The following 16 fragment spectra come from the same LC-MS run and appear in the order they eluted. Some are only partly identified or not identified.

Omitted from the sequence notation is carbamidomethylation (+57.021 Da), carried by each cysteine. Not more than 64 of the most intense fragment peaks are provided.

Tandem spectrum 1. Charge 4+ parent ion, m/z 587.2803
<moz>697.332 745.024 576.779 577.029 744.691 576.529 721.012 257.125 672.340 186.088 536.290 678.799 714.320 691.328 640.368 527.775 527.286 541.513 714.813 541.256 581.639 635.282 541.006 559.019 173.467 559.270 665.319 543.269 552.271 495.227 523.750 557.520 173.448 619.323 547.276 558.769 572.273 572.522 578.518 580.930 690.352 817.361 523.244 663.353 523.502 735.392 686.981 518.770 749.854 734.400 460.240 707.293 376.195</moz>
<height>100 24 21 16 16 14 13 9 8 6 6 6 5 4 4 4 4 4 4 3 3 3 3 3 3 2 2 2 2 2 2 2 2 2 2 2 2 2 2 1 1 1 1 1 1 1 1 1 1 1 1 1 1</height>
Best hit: [Carbamyl]-AAAPRPPGSAASGRPHDDTDSNR (35%); something else (65%)
Observed mass: 2345.092 Da
Marked peaks: {"y20+++": 697.332, "y22+++ isotope": 745.024, "y22+++": 744.691, "y21+++": 721.012, "b3": 257.125, "b2": 186.088, "y12++": 678.799, "y13++": 714.320, "y21++++ isotope": 541.256, "y11++": 635.282, "y21++++": 541.006, "y22++++ isotope": 559.019, "b13-NH3++": 559.270, "b17+++": 547.276, "y22++++": 558.769, "b10++": 460.240, "y6": 707.293, "y3": 376.195}

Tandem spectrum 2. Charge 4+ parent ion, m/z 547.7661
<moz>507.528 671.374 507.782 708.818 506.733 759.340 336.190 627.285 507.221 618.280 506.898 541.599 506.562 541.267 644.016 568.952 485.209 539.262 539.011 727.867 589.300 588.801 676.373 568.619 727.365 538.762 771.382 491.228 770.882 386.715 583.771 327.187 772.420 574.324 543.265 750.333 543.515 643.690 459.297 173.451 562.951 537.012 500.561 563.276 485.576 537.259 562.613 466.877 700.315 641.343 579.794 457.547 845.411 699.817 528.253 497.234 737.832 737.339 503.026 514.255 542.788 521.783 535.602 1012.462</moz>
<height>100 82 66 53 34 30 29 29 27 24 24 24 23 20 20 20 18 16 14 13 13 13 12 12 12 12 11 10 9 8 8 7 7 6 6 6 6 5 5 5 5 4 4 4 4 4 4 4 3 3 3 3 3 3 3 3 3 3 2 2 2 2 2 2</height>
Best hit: [Formyl]-GRQDAGRQDPGSYTPDSKPK (35%); something else (65%)
Observed mass: 2187.035 Da
Marked peaks: {"y6": 671.374, "b13++": 708.818, "b9++": 506.733, "b14++": 759.340, "y6++": 336.190, "b12++": 627.285, "b12-H2O++": 618.280, "b14+++ isotope": 506.898, "b14+++": 506.562, "y16+++ isotope": 568.952, "b4": 485.209, "y11++ isotope": 589.300, "y11++": 588.801, "y16+++": 568.619, "y7++": 386.715, "b11++": 583.771, "y6-H2O++": 327.187, "y7": 772.420, "y5": 574.324, "p-H2O++++": 543.265, "b14-H2O++": 750.333, "p-NH3++++": 543.515, "y4": 459.297, "b13-H2O++ isotope": 700.315, "y11-H2O++": 579.794, "b13-H2O++": 699.817, "b9": 1012.462}

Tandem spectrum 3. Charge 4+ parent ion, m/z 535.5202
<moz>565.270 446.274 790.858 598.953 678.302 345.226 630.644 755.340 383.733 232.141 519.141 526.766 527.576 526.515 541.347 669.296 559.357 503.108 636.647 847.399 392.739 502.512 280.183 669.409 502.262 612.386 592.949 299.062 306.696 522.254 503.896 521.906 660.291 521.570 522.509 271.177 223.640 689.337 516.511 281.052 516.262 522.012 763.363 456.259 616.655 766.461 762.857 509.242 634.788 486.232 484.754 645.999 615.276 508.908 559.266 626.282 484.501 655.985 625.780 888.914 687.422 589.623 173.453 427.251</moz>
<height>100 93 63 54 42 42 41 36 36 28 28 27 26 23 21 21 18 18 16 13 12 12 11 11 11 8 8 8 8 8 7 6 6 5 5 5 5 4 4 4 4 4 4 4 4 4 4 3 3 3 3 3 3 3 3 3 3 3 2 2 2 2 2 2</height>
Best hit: DASPGR[Methyl]GSHSQSSSPGALTLGR (30%); D[Methyl]ASPGRGSHSQSSSPGALTLGR (5%); something else (65%)
Observed mass: 2138.052 Da
Marked peaks (top candidate): {"b18+++": 565.270, "y4": 446.274, "b17++": 790.858, "b19+++": 598.953, "b14++": 678.302, "y3": 345.226, "b16++": 755.340, "y8-H2O++": 383.733, "y2": 232.141, "b17+++": 527.576, "y5-H2O": 541.347, "b14-H2O++": 669.296, "y5": 559.357, "b20+++": 636.647, "b18++": 847.399, "y8++": 392.739, "y5++": 280.183, "y7-H2O": 669.409, "y6-H2O": 612.386, "y6-H2O++": 306.696, "b16+++": 503.896, "y5-H2O++": 271.177, "y4++": 223.640, "y8-H2O": 766.461, "b13++": 634.788, "b13-H2O++ isotope": 626.282, "b13-H2O++": 625.780, "b19-H2O++": 888.914, "y7": 687.422, "y9-H2O++": 427.251}

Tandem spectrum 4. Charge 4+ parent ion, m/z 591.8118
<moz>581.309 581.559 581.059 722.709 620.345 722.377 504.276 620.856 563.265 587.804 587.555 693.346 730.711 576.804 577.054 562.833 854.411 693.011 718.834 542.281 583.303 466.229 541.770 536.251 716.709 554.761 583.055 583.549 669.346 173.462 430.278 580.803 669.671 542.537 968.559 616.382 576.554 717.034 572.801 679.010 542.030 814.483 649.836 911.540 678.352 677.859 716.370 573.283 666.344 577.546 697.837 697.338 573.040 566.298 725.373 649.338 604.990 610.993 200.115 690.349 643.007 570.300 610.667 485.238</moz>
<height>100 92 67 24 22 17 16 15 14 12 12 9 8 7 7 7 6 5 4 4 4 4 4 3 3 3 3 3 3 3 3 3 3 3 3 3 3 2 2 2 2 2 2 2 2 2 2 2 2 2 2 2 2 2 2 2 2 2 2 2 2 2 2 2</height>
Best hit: [Carbamyl]-RPAAAASADRDDRGPPTSVAALR (85%); something else (15%)
PTMs: carbamylation on the N-terminus; Monoisotopic mass: 2363.2054 Da; From protein: Breakpoint cluster region protein (Bcr, Q6PAJ1); Observed mass: 2363.218 Da
Marked peaks: {"b6": 581.309, "y22+++ isotope": 722.709, "y12++": 620.345, "y22+++": 722.377, "y14+++": 504.276, "p-NH3++++ isotope": 587.804, "p-NH3++++": 587.555, "b21+++ isotope": 693.346, "b22+++": 730.711, "y11++": 562.833, "b9": 854.411, "b21+++": 693.011, "b14-NH3++": 718.834, "y22++++ isotope": 542.281, "b13+++": 466.229, "b11-NH3++": 554.761, "y13-NH3++": 669.346, "y4": 430.278, "y10": 968.559, "y6": 616.382, "y22++++": 542.030, "y8": 814.483, "y9": 911.540, "y13++": 677.859, "y20+++": 666.344, "y16+++": 566.298, "b1": 200.115, "b14+++": 485.238}

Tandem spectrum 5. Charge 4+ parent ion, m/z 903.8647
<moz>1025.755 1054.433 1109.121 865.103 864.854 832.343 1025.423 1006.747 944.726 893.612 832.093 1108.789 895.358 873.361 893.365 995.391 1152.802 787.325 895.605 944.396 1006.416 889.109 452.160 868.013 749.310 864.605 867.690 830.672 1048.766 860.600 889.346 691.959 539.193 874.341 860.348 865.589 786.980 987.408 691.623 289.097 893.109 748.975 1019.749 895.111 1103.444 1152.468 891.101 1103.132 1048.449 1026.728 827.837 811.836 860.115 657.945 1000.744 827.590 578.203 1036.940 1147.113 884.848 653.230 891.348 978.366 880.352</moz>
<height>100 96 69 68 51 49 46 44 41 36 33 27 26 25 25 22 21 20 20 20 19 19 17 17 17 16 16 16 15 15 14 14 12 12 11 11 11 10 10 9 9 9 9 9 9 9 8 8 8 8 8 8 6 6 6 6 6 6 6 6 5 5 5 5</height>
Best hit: [Carbamyl]-NMYSGGENVQMNGDTPHDGGHGGGGHGDCEELQR (35%); something else (65%)
Observed mass: 3611.430 Da
Marked peaks: {"y30+++ isotope": 1025.755, "y31+++": 1054.433, "y32+++ isotope": 1109.121, "y33++++ 2nd isotope": 865.103, "y33++++ isotope": 864.854, "y30+++": 1025.423, "y27+++ isotope": 944.726, "y32+++": 1108.789, "y25+++": 873.361, "b9": 995.391, "y33+++ isotope": 1152.802, "y27+++": 944.396, "b3": 452.160, "y22+++ isotope": 749.310, "y33++++": 864.605, "y24+++": 830.672, "y20+++ isotope": 691.959, "b4": 539.193, "y17-H2O++": 860.348, "y28+++": 987.408, "y20+++": 691.623, "b2": 289.097, "y22+++": 748.975, "y33+++": 1152.468, "y16++": 811.836, "y19+++": 657.945, "b5-H2O": 578.203, "y20++": 1036.940, "b6": 653.230, "b9-NH3": 978.366}

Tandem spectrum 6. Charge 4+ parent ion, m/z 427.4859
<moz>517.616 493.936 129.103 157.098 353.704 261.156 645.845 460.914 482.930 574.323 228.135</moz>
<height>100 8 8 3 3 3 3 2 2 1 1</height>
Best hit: GVAVDRN[Deamidated]GHIIVVDNK (80%); something else (20%)
Observed mass: 1705.914 Da
Marked peaks: {"y14+++": 517.616, "y13+++": 493.936, "a2": 129.103, "b2": 157.098, "y2": 261.156, "y12+++": 460.914, "b14+++": 482.930, "y5": 574.323, "b3": 228.135}

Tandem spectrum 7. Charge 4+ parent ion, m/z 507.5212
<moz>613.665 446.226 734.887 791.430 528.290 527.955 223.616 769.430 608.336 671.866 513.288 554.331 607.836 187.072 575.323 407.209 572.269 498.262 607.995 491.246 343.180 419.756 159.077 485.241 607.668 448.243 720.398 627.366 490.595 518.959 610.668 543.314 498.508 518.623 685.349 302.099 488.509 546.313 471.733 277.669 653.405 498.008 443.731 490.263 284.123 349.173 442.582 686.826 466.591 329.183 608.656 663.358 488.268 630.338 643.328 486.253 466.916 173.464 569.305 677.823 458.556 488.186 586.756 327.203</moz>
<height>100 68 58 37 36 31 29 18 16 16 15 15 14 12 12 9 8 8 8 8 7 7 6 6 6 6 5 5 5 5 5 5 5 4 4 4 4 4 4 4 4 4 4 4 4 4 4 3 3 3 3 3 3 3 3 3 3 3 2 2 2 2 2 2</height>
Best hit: KGEQELQEVKVEAIPN[Deamidated]SK (45%); something else (55%)
Observed mass: 2026.056 Da
Marked peaks: {"y4": 446.226, "b13++": 734.887, "b14++": 791.430, "b14+++ isotope": 528.290, "b14+++": 527.955, "y4++": 223.616, "y11++ isotope": 608.336, "y12++": 671.866, "y11++": 607.836, "internal-GE": 187.072, "b7++": 407.209, "b5": 572.269, "b6++": 343.180, "internal-GE-CO": 159.077, "y12+++": 448.243, "b13+++ isotope": 490.595, "y10++": 543.314, "b6": 685.349, "b8++": 471.733, "b13+++": 490.263, "y3": 349.173, "y12-NH3++": 663.358}

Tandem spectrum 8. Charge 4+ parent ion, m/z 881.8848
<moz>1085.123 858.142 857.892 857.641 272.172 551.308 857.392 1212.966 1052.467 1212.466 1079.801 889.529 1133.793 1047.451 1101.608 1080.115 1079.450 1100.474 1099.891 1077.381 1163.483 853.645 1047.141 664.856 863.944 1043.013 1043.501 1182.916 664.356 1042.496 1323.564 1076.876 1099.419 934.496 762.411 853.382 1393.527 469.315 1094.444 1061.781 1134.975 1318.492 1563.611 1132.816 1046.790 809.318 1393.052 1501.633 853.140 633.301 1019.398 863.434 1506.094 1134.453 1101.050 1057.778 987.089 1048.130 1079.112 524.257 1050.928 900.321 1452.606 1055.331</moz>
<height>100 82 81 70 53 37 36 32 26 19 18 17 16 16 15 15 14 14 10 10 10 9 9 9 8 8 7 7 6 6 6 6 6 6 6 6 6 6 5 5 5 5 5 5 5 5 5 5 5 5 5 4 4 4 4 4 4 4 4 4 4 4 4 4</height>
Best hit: KVQIPVSHPDPEPVSDNEDDSY[Phospho]DEEVHDPR (60%); KVQIPVSHPDPEPVSDNEDDS[Phospho]YDEEVHDPR (15%); something else (25%)
Observed mass: 3523.510 Da
Marked peaks (top candidate): {"b28+++": 1085.123, "p-H3PO4++++ 3rd isotope": 858.142, "p-H3PO4++++ 2nd isotope": 857.892, "p-H3PO4++++ isotope": 857.641, "y2": 272.172, "b10++": 551.308, "p-H3PO4++++": 857.392, "y20++ isotope": 1212.966, "y20++": 1212.466, "b8": 889.529, "b10": 1101.608, "b12++ isotope": 664.856, "b12++": 664.356, "b19++": 1042.496, "y18++": 1099.419, "b14++": 762.411, "b4": 469.315, "y22++": 1318.492, "y29+++": 1132.816, "b27+++": 1046.790, "internal-PVSHPD": 633.301, "y26+++": 1019.398, "b16++": 863.434, "y4": 524.257, "y14++": 900.321}

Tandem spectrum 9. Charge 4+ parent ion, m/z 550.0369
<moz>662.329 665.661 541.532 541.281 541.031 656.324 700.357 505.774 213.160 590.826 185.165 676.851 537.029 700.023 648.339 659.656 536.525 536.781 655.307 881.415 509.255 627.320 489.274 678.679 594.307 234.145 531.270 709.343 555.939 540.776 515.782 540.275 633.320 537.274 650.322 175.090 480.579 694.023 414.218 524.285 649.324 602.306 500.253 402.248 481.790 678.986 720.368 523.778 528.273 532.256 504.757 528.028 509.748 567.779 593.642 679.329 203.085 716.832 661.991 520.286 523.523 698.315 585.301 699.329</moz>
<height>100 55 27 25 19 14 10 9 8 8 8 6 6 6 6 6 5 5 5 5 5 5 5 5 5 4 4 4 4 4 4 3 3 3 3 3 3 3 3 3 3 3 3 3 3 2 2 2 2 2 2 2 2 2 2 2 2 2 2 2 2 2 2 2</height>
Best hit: VLSAKN[Deamidated]GSSGDGIAHTEGILNR (80%); something else (20%)
Observed mass: 2196.118 Da
Marked peaks: {"y20+++": 662.329, "y21+++ isotope": 700.357, "y9++": 505.774, "b2": 213.160, "y11++": 590.826, "a2": 185.165, "y13++": 676.851, "y21+++": 700.023, "y12++": 648.339, "y19+++": 633.320, "y14+++": 480.579, "b9-H2O++": 414.218, "y3": 402.248, "y14++": 720.368, "b13-H2O++": 585.301}

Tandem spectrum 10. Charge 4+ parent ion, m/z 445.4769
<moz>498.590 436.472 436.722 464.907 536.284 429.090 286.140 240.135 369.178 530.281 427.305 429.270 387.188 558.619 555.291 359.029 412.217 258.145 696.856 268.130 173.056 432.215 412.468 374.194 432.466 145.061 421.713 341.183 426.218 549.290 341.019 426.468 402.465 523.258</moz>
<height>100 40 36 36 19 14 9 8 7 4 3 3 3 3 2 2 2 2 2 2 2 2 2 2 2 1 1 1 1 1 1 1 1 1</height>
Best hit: S[Formyl]GLTPLHVAAHYDNQK (30%); [Formyl]-SGLTPLHVAAHYDNQK (5%); something else (65%)
Observed mass: 1777.878 Da
Marked peaks (top candidate): {"y13+++": 498.590, "y12+++": 464.907, "y14+++": 536.284, "b3": 286.140, "b4-H2O": 369.178, "b4": 387.188, "y15+++": 555.291, "a3": 258.145, "y12++": 696.856, "b3-H2O": 268.130, "b2": 173.056, "y13++++": 374.194, "a2": 145.061, "y14++++": 402.465, "y9++": 523.258}

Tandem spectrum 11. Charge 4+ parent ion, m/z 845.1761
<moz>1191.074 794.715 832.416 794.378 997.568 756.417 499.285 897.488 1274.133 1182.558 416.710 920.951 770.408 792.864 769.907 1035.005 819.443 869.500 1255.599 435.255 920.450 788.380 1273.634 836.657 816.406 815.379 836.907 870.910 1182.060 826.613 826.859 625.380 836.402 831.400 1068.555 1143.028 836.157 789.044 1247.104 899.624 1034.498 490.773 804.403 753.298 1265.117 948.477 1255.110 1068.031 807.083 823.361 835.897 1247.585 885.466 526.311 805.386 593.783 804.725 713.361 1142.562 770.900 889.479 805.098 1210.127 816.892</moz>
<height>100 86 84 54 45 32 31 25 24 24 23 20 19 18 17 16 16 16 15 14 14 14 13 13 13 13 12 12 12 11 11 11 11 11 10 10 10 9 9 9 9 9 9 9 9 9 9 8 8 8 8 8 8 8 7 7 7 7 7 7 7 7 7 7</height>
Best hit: QRLQVMIQPSEDIVRPEN[Deamidated]GPEQPQAGSSASK (80%); something else (20%)
Observed mass: 3376.675 Da
Marked peaks: {"y23++": 1191.074, "y23+++ isotope": 794.715, "y9": 832.416, "y23+++": 794.378, "b8": 997.568, "b6": 756.417, "b8++": 499.285, "b15++": 897.488, "b22++ isotope": 1274.133, "y23-NH3++": 1182.558, "y9++": 416.710, "y18++ isotope": 920.951, "b13++ isotope": 770.408, "y16++": 792.864, "b13++": 769.907, "y20++ isotope": 1035.005, "b14++": 819.443, "b7": 869.500, "b7++": 435.255, "y18++": 920.450, "b22++": 1273.634, "y9-NH3": 815.379, "y17++": 870.910, "y23-H2O++": 1182.060, "b5": 625.380, "y20++": 1034.498, "b8-NH3++": 490.773, "b22-NH3++": 1265.117, "y24++": 1255.110, "b18++": 1068.031, "b4": 526.311, "y12++": 593.783, "b12++": 713.361}

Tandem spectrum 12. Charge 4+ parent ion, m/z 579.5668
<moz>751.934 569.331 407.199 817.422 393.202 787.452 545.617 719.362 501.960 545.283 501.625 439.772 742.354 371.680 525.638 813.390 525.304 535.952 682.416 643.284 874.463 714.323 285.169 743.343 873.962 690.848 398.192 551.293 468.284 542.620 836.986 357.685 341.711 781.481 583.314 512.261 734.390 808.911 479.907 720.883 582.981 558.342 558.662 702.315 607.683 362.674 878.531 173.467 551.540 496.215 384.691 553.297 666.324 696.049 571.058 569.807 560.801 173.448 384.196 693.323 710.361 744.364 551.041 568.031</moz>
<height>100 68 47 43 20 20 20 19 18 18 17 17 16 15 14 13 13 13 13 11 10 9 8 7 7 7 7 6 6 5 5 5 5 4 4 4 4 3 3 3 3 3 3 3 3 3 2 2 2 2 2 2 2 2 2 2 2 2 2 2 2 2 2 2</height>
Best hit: GHDSVFVAPVKN[Deamidated]QGPVIPEPVK (75%); GHDSVFVAPVKNQ[Deamidated]GPVIPEPVK (10%); something else (15%)
From protein: Microtubule-associated protein 6 (Map6, Q7TSJ2); Observed mass: 2314.238 Da
Marked peaks (top candidate): {"y14++": 751.934, "y5": 569.331, "b8++": 407.199, "b16++": 817.422, "y15++": 787.452, "b16+++ isotope": 545.617, "b14++": 719.362, "y14+++ isotope": 501.960, "b16+++": 545.283, "y14+++": 501.625, "y8++": 439.772, "b7": 742.354, "b7++": 371.680, "y15+++ isotope": 525.638, "b8": 813.390, "y15+++": 525.304, "y6": 682.416, "b6": 643.284, "b17++ isotope": 874.463, "y5++": 285.169, "b17++": 873.962, "b13++": 690.848, "b8-H2O++": 398.192, "y9++": 468.284, "y16++": 836.986, "y6++": 341.711, "y7": 781.481, "b17+++ isotope": 583.314, "b15+++": 512.261, "b16-NH3++": 808.911, "b14+++": 479.907, "b17+++": 582.981, "b7-H2O++": 362.674, "y8": 878.531, "b5": 496.215, "b14-H2O++": 710.361}

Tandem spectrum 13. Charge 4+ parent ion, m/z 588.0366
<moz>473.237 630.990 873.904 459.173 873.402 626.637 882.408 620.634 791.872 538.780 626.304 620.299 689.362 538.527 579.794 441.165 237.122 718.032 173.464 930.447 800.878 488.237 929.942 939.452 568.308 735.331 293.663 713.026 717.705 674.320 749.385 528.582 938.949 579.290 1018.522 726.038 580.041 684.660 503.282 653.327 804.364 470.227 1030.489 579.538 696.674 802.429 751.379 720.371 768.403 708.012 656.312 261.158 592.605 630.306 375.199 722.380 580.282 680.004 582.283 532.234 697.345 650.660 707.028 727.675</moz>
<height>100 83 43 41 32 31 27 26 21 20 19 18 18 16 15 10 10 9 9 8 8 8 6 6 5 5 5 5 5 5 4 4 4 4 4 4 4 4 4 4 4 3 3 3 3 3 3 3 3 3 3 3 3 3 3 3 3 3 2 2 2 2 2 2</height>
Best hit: EVDDPRKPNCFELYIPN[Deamidated]NK (60%); EVDDPRKPNCFELYIPNN[Deamidated]K (15%); something else (25%)
Observed mass: 2348.117 Da
Marked peaks (top candidate): {"y4": 473.237, "y15+++": 630.990, "b14-H2O++ isotope": 873.904, "b4": 459.173, "b14-H2O++": 873.402, "b15+++ isotope": 626.637, "b14++": 882.408, "b13-H2O++": 791.872, "b15+++": 626.304, "b4-H2O": 441.165, "y4++": 237.122, "b15-H2O++ isotope": 930.447, "b13++": 800.878, "b15-H2O++": 929.942, "b15++ isotope": 939.452, "b12-H2O++": 735.331, "y5++": 293.663, "y6": 749.385, "b15++": 938.949, "y2": 261.158, "y6++": 375.199}

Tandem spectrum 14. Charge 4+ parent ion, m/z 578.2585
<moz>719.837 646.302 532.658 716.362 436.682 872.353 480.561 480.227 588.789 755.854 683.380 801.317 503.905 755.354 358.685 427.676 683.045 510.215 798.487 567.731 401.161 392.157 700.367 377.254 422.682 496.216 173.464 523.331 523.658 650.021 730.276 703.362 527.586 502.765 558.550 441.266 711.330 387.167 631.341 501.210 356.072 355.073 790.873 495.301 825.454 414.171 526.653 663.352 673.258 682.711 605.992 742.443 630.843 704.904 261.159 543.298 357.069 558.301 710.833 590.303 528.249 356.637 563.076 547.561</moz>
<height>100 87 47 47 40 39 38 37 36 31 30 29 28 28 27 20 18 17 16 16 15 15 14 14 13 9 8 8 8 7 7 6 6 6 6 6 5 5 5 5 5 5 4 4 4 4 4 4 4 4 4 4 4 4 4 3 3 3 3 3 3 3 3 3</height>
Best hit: SGEHDFGAAFDGDGDRN[Deamidated]MILGK (75%); something else (25%)
Observed mass: 2309.005 Da
Marked peaks: {"y13++": 719.837, "y12++": 646.302, "b9++": 436.682, "b9": 872.353, "y13+++ isotope": 480.561, "y13+++": 480.227, "y11++": 588.789, "y14++ isotope": 755.854, "b8": 801.317, "y14+++": 503.905, "y14++": 755.354, "b9-H2O++": 427.676, "b10++": 510.215, "b11++": 567.731, "b8++": 401.161, "b8-H2O++": 392.157, "b7": 730.276, "y15+++": 527.586, "y9++": 502.765, "y13-NH3++": 711.330, "b10-H2O++": 501.210, "y15++": 790.873, "b6": 673.258, "y13-H2O++": 710.833, "b7-H2O++": 356.637}

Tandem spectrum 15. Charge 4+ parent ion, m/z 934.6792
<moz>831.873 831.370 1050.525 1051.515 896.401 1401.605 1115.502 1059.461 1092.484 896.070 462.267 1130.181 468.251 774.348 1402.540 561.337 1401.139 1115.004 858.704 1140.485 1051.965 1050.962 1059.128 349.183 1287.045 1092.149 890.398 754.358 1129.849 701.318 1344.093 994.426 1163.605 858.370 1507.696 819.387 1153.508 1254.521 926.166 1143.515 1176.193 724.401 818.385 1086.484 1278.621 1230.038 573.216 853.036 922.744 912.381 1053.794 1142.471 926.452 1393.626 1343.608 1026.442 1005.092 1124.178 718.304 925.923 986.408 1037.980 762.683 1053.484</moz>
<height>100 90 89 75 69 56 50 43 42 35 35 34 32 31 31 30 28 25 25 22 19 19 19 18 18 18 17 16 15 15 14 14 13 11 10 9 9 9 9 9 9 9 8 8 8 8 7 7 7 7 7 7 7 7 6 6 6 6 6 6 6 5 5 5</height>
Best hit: HGGYQPSDE[Dehydrated]HKTDLNPDNLQGGDDLDPNYVLSSR (15%); HGGYQPSD[Dehydrated]EHKTDLNPDNLQGGDDLDPNYVLSSR (10%); HGGYQPSDEHKTD[Dehydrated]LNPDNLQGGDDLDPNYVLSSR (10%); something else (65%)
Observed mass: 3734.688 Da
Marked peaks (top candidate): {"b15++ isotope": 831.873, "b15++": 831.370, "y9": 1050.525, "b25+++ isotope": 896.401, "b20++ isotope": 1115.502, "b29+++ isotope": 1059.461, "b30+++ isotope": 1092.484, "b25+++": 896.070, "y4": 462.267, "b31+++ isotope": 1130.181, "y8++": 468.251, "b14++": 774.348, "y5": 561.337, "b20++": 1115.004, "b24+++ isotope": 858.704, "b19++": 1050.962, "b29+++": 1059.128, "y3": 349.183, "b24++": 1287.045, "b30+++": 1092.149, "y14++": 754.358, "b31+++": 1129.849, "b18++": 994.426, "y10": 1163.605, "b24+++": 858.370, "y14": 1507.696, "b21++": 1143.515, "y6": 724.401, "y15++": 818.385, "y20-NH3++": 1086.484, "y11": 1278.621, "b25++": 1343.608, "y19++": 1037.980, "b21+++": 762.683}

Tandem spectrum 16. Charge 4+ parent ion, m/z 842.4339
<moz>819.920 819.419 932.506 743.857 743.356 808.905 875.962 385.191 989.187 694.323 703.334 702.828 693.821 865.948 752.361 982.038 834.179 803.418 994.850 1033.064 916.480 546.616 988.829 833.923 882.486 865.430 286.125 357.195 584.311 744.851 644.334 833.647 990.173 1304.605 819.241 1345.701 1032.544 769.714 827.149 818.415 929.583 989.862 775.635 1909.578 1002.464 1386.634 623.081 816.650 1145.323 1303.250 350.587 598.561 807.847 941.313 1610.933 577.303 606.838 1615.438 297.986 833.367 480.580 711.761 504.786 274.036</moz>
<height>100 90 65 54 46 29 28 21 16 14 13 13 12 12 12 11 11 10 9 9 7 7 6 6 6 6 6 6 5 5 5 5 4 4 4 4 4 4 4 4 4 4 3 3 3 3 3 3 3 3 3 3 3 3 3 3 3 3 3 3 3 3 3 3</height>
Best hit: PGMVPPPPGEESQTVILPPGWHSYLSPQGRR (90%)
PTMs: none; Monoisotopic mass: 3365.6979 Da; From protein: Growth arrest-specific protein 7 (Gas7, Q60780); Observed mass: 3365.706 Da
Marked peaks: {"y14++ isotope": 819.920, "y14++": 819.419, "y16++": 932.506, "y15++": 875.962, "b4": 385.191, "y17++": 982.038, "y21+++": 803.418, "y27+++": 994.850, "y14+++": 546.616, "b3": 286.125, "a4": 357.195, "y15+++": 584.311, "b14-H2O": 1386.634}

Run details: The sample material stems from Mus musculus. Cross-linking mass spectrometry with the MS-cleavable cross-linker DSSO was used to map protein-protein interactions and complex architecture in synaptosome and microsome fractions from mouse hippocampus and cerebellum. Each preparation was fractionated by strong cation exchange and the later, higher-charged fractions were analysed by LC-MS. Sample details: run type: fraction series; strain: C57BL/6; material: cerebellum; extract: synaptosome fraction; treatment: DSSO cross-linking; fraction: SCX fraction 17. Protease for the digest: trypsin. MS2 spectra: CID, acquired on LTQ Orbitrap Elite.